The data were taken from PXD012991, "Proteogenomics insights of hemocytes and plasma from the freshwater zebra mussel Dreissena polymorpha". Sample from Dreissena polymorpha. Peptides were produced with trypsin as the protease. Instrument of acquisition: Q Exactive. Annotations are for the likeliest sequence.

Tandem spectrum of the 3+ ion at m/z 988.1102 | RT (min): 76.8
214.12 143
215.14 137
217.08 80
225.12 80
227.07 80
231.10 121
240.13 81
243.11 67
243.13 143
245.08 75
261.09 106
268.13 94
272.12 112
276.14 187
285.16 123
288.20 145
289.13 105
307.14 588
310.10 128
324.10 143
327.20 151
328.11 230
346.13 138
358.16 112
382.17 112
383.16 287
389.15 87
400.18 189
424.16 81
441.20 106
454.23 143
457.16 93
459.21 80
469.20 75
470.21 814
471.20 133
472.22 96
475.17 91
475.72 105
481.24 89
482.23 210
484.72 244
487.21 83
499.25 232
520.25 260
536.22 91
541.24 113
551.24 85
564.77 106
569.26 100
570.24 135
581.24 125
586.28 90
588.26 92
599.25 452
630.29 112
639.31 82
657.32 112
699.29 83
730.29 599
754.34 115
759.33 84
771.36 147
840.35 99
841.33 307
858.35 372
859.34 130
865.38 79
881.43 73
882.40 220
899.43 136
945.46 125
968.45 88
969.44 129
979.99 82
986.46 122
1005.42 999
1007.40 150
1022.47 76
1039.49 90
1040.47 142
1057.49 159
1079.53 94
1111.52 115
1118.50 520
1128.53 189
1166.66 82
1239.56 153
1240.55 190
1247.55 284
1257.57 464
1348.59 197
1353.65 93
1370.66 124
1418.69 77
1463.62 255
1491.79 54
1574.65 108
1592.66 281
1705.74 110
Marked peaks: y(2) +C(+57.02)K = 307.14, y(3) +Y = 470.21, y(4) +E = 599.25, y(5) +M = 730.29, y(6) +Q = 858.35, y(7) +F = 1005.42, y(8) +I = 1118.50, y(9) +E = 1247.55, y(10) +T = 1348.59, y(11) +D = 1463.62, y(12) +E = 1592.66, y(13) +I = 1705.74, b(3) +QGV = 285.16, b(4) +D = 400.18, b(5) +V = 499.25, b(6) +S = 586.28, b(7) +A = 657.32, b(8) +N = 771.36, b(9) +Q = 899.43, b(10) +S = 986.46, b(11) +A = 1057.49, b(12) +A = 1128.53, b(13) +E = 1257.57, b(14) +I = 1370.66, y(2)-18 = 289.13, y(4)-18 = 581.24, y(6)-18 = 840.35, y(6)-17 = 841.33, y(8)-17^2+ = 551.24, y(12)-18 = 1574.65, b(3)-17 = 268.13, b(4)-18 = 382.17, b(4)-17 = 383.16, b(5)-18 = 481.24, b(5)-17 = 482.23, b(6)-17 = 569.26, b(7)-18 = 639.31, b(8)-17 = 754.34, b(9)-17 = 882.40, b(10)-18 = 968.45, b(10)-17 = 969.44, b(11)-18 = 1039.49, b(11)-17 = 1040.47, b(12)-17 = 1111.52, b(13)-18 = 1239.56, b(13)-17 = 1240.55, int EI-28 = 215.14, int DT = 217.08, int EI-18 = 225.12, int ED-18 = 227.07, int TE = 231.10, int NQ = 243.11, int EI = 243.13, int ED = 245.08, int ME = 261.09, int GVD = 272.12, int FQ = 276.14, int YC(+57.02) = 324.10, int EDT-18 = 328.11, int EDT = 346.13, int IED = 358.16, int QME = 389.15, int MEY = 424.16, int IEDT = 459.21, int EDTE = 475.17, int FQME = 536.22
Likeliest peptide: QGVDVSANQSAAEIEDTEIFQMEYC(+57.02)K (confident, 99%)
Modified residues: carbamidomethylation on C25
Mass error: +2.7 ppm
Share of listed intensity explained: 77%
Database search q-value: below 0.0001
Taxon: Dreissena polymorpha
Neutral mass: 2961.309 Da
Stretches of unproven order: Q1-V3, C25-K26